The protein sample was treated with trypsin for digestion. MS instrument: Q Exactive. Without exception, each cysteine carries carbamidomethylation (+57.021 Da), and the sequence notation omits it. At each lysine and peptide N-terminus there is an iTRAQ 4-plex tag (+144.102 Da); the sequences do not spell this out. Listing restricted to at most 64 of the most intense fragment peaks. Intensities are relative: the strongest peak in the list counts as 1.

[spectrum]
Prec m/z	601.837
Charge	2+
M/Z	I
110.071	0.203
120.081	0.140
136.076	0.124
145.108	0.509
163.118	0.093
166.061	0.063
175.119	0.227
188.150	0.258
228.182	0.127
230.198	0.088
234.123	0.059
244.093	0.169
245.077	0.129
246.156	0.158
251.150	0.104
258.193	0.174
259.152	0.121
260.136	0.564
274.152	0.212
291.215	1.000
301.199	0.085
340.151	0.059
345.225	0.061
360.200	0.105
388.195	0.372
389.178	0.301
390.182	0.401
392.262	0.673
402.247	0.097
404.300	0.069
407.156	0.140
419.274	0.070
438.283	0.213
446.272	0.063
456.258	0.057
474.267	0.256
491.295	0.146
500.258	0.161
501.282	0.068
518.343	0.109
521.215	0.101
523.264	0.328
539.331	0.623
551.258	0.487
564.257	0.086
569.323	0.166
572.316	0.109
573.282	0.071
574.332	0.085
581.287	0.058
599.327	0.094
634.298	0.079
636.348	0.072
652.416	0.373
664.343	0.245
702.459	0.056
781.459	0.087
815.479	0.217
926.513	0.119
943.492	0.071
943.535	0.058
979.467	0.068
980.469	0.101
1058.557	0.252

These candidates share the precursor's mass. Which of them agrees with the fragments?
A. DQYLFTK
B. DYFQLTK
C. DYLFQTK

Option A.

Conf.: 99%
Fragment annotation: 120.081 = imm(F) | 136.076 = imm(Y) | 145.108 = cleaved tag | 260.136 = b1 | 291.215 = y1 | 360.200 = a2 | 388.195 = b2 | 392.262 = y2 | 523.264 = a3 | 539.331 = y3 | 551.258 = b3 | 636.348 = a4 | 652.416 = y4 | 664.343 = b4 | 815.479 = y5 | 926.513 = y6-17 | 943.535 = y6